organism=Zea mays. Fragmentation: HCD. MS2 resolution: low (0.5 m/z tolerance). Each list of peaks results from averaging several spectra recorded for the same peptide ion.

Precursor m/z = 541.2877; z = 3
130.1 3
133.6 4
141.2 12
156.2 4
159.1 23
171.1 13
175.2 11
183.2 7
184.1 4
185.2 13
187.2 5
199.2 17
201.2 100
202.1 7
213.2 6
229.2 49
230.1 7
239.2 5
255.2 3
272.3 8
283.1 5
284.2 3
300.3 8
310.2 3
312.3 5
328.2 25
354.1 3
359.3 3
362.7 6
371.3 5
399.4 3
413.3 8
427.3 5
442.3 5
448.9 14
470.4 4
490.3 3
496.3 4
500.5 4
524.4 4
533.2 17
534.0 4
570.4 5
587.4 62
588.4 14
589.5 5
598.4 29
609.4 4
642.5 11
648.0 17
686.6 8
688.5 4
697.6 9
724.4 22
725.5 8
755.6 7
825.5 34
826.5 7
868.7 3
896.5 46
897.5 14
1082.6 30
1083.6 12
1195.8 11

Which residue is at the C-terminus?
R (arginine).

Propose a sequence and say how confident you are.
DLVVLWATHPWER - 99%

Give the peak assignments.
ion	m/z
y1	175.2
y3	490.3
y4	587.4
y5	724.4
y6	825.5
y6++	413.3
y7	896.5
y7++	448.9
y8	1082.6
y9	1195.8
y9++	598.4
y10++	648.0
y11++	697.6
b2	229.2
b3	328.2
b4	427.3
y4-NH3	570.4
y11-H2O++	688.5
b3-H2O	310.2
a2	201.2
a3	300.3
immonium W	159.1
y4 13C	588.4
y5 13C	725.5
y6 13C	826.5
y7 13C	897.5
y8 13C	1083.6

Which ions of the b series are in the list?
b2, b3 and b4.

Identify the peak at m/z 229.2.
At m/z 229.2 the ion is b2, which denotes the first 2 residues (DL), charge 1+.

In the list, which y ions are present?
y1, y3, y4, y5, y6, y7, y8, y9, y10 and y11.

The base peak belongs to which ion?
m/z 201.2 is a2: the first 2 residues (DL), charge 1+, minus CO.